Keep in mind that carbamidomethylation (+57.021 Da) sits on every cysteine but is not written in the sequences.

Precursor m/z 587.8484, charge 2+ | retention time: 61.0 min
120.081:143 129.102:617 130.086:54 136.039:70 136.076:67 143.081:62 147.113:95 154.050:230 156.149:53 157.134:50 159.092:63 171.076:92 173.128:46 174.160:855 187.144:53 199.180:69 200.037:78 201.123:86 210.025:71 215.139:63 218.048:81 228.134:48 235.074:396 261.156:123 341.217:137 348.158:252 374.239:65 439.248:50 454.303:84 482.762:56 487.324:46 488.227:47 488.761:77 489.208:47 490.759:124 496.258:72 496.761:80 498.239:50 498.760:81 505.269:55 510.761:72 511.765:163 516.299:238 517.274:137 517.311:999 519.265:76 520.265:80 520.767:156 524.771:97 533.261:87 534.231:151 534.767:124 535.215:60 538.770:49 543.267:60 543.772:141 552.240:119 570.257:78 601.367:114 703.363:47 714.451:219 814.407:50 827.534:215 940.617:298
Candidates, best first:
1) SM[+15.9949]LLLNLINK (low)
2) SM[+15.9949]LLLNLLNK (low)
The I/L forms fit the peaks equally well.
Neutral mass: 1173.682 Da
Annotation (best match):
129.102 → y1-H2O
130.086 → y1-NH3
147.113 → y1
171.076 → b2-CH4SO
235.074 → b2
261.156 → y2
341.217 → internal LLN
348.158 → b3
374.239 → y3
454.303 → internal LLLN
487.324 → y4
601.367 → y5
714.451 → y6
827.534 → y7
940.617 → y8

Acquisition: Proteolysis: trypsin. For these measurements the instrument was Q Exactive HF.